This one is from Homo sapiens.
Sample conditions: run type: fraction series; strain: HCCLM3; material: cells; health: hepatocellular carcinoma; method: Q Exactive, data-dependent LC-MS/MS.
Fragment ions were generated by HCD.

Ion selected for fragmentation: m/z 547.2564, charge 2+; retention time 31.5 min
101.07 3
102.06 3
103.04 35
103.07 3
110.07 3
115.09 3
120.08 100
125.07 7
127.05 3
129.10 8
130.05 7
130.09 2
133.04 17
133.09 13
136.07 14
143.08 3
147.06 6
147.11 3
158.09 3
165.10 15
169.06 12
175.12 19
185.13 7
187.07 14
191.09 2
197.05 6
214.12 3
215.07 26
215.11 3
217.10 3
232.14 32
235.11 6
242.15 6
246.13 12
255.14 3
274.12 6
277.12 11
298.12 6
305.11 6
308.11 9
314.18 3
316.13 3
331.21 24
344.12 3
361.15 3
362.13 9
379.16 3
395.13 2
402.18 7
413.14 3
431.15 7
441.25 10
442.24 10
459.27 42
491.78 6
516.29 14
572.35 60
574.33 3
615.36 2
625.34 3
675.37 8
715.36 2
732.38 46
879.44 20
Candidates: {"[Acetyl]-GDFC[Carbamidomethyl]IQVGR": "99%"}
Chemical formula: C46H72N14O15S | Error: -3.6 ppm | Cleavages seen: 7 of 8 | Measured neutral mass: 1092.498 Da | Order taken from the database: G1-D2
Explained peaks:
101.07 3 immonium Q
102.06 3 unknown
103.04 35 unknown
103.07 3 unknown
110.07 3 unknown
115.09 3 unknown
120.08 100 immonium F
125.07 7 unknown
127.05 3 unknown
129.10 8 unknown
130.05 7 unknown
130.09 2 unknown
133.04 17 immonium C(cam)
133.09 13 unknown
136.07 14 unknown
143.08 3 unknown
147.06 6 unknown
147.11 3 unknown
158.09 3 y1-NH3
165.10 15 unknown
169.06 12 unknown
175.12 19 y1
185.13 7 unknown
187.07 14 a2
191.09 2 unknown
197.05 6 b2-H2O
214.12 3 unknown
215.07 26 b2
215.11 3 y2-NH3
217.10 3 unknown
232.14 32 y2
235.11 6 unknown
242.15 6 int IQ
246.13 12 int C[Carbamidomethyl]I-CO
255.14 3 unknown
274.12 6 int C[Carbamidomethyl]I
277.12 11 unknown
298.12 6 unknown
305.11 6 unknown
308.11 9 int FC[Carbamidomethyl]
314.18 3 y3-NH3
316.13 3 unknown
331.21 24 y3
344.12 3 b3-H2O
361.15 3 unknown
362.13 9 b3
379.16 3 unknown
395.13 2 unknown
402.18 7 int C[Carbamidomethyl]IQ
413.14 3 unknown
431.15 7 unknown
441.25 10 y4-H2O
442.24 10 y4-NH3
459.27 42 y4
491.78 6 unknown
516.29 14 unknown
572.35 60 y5
574.33 3 unknown
615.36 2 unknown
625.34 3 unknown
675.37 8 unknown
715.36 2 y6-NH3
732.38 46 y6
879.44 20 y7